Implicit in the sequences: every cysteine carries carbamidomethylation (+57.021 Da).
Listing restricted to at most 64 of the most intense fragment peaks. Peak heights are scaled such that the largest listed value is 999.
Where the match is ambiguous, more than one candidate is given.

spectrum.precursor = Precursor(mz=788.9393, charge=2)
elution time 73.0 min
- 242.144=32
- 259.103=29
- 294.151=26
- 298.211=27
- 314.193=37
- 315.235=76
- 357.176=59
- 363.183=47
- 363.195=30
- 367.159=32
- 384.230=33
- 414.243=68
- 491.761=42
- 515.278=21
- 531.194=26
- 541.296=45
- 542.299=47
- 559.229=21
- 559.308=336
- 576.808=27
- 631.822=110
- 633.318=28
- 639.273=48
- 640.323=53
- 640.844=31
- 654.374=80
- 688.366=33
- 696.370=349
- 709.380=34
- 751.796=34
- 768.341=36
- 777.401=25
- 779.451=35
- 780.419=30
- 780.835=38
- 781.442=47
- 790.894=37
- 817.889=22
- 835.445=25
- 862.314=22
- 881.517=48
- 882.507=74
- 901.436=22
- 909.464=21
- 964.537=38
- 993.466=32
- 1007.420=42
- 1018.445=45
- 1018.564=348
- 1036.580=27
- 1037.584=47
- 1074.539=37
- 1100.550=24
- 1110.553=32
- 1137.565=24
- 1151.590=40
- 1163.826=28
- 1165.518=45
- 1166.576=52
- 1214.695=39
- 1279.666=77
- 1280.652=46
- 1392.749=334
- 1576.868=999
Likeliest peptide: AILQDIQVHPVTDK
Assignment confidence: confident, 99%
Formula: C70H117N19O22; Calculated mass: 1575.8621 Da; Precursor error: +1.3 ppm; Source protein: Large ribosomal subunit protein bL25 (rplY, A5FKV4); Protein positions: 72-85; Species: Flavobacterium johnsoniae; Termini: one end was not made by the enzyme; Residues whose order the peaks leave open: A1-I2, Q7-V8, P10-V11, T12-K14
Peaks accounted for: y_3 363.183, y_5 559.308, y_6 696.370, y_9 1036.580, y_10 1151.590, y_11 1279.666, y_11(2+) 640.323, y_12 1392.749, b_3 298.211, b_5 541.296, b_6 654.374, b_8 881.517, b_9 1018.564, b_11 1214.695, y_11-NH3(2+) 631.822, y_12-NH3(2+) 688.366, prec-NH3(2+) 780.419, prec 1576.868, internal LQD 357.176

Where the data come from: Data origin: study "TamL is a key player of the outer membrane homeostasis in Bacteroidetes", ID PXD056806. Derived from Flavobacterium johnsoniae. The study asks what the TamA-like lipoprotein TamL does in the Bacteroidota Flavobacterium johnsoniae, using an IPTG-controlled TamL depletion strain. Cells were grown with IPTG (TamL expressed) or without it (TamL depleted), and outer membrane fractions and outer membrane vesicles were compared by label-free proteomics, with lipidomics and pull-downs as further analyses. Sample details: medium: CYE medium. The digest was prepared with trypsin. The data come from timsTOF Pro.